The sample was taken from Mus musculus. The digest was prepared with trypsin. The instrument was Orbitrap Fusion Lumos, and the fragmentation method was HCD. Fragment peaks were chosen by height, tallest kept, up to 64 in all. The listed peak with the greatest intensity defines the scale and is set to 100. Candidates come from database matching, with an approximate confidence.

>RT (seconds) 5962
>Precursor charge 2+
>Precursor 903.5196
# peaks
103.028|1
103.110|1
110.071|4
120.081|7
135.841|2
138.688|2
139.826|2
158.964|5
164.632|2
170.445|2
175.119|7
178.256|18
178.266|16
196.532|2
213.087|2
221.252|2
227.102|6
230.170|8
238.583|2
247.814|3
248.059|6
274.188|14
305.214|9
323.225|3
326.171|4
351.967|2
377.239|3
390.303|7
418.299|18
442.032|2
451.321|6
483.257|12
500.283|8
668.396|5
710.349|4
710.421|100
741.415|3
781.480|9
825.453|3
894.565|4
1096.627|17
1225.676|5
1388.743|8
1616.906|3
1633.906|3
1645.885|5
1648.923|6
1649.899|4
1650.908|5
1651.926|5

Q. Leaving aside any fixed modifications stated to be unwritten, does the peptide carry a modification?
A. Yes. Modification entry: a TMTpro tag on the N-terminus.

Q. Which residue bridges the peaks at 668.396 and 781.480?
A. A difference of 113.084 is observed; it matches leucine or isoleucine (L/I), residue mass 113.084.

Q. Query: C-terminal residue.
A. It is arginine (R).

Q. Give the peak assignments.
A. y1 = 175.12 | internal DP = 213.09 | internal PE = 227.10 | y2 = 274.19 | cleaved tag = 305.21 | internal DPI = 326.17 | a1 = 390.30 | b1 = 418.30 | y4-NH3 = 483.26 | y4 = 500.28 | b3 = 668.40 | y6 = 710.42 | b4 = 781.48 | y7 = 825.45 | b5 = 894.57 | b7 = 1096.63 | y11 = 1225.68 | y12 = 1388.74

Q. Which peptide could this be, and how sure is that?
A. {"[TMTpro]-LYSLLSDPIPEVR": "near certain, 99%"}

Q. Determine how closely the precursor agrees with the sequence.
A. The m/z should be 903.5202 in theory, so the error is -0.7 ppm.

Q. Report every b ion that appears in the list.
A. b1, b3, b4, b5 and b7.

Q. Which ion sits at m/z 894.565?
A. The signal at m/z 894.565 is annotated b5: the first 5 residues (LYSLL), charge 1+.

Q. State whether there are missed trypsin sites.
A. None were missed.